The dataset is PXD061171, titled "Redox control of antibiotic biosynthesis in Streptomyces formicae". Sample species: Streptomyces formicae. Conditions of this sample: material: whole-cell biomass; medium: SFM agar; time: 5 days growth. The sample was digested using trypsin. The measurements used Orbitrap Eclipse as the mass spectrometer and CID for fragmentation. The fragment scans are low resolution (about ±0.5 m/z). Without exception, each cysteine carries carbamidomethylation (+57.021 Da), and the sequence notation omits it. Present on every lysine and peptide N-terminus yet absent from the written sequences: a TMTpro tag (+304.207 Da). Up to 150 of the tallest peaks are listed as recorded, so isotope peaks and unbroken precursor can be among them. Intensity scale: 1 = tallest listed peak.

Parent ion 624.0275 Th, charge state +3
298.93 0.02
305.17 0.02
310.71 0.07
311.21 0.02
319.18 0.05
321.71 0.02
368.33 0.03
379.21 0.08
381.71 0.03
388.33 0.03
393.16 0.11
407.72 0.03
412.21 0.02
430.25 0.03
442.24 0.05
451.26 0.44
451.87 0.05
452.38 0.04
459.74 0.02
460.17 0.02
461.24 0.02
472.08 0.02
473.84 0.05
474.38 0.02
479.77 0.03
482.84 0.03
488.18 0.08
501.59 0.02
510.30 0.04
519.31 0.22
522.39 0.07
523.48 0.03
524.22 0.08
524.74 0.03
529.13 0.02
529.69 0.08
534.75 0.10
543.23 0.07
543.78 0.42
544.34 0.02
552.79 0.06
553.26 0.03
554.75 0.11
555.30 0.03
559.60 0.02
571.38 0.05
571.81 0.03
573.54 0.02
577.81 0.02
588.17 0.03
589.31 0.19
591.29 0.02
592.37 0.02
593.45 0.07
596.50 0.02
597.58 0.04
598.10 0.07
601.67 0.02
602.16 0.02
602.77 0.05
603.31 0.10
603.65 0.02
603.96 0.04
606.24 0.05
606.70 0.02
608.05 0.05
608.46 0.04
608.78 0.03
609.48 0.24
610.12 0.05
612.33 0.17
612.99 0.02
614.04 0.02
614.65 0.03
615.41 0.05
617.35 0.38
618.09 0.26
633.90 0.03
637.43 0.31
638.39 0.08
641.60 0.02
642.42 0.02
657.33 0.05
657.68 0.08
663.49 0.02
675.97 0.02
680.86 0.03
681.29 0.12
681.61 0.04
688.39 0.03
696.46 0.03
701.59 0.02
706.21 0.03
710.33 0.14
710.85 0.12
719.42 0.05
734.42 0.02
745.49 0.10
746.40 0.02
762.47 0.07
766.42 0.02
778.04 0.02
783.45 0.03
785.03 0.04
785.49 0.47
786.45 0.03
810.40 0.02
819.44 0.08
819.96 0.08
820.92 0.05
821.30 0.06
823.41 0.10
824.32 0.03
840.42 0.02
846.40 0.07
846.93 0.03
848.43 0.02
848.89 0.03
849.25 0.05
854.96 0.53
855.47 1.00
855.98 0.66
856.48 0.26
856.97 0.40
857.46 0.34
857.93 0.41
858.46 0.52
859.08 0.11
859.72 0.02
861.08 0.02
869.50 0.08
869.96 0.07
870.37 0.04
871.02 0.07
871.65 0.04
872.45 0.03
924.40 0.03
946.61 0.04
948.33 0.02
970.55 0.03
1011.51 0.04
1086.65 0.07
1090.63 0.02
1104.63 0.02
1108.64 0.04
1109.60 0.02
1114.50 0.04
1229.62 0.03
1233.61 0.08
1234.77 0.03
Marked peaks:
451.26 y1 +K
637.43 y2 +W
766.42 y3 +E
823.41 y4 +G
924.40 y5 +T
1011.51 y6 +S
1108.64 y7 +P
554.75 y7++
762.47 b4
946.61 b6 +PS
524.22 b7++ +T
1104.63 b8 +G
1233.61 b9 +E
617.35 b9++
710.33 b10++ +W
745.49 b4-NH3
543.78 b8-H2O++
618.09 prec-H2O+++
638.39 y2 iso1
746.40 b4-NH3 iso1
824.32 y4 iso1
1109.60 y7 iso1
1234.77 b9 iso1
Interpretation: RTSLPSTGEWK, 99%
Theoretical neutral mass: 1869.0605 Da | Taxon: Streptomyces formicae | Measured neutral mass: 1869.061 Da | Residues the ladder does not order: R1-L4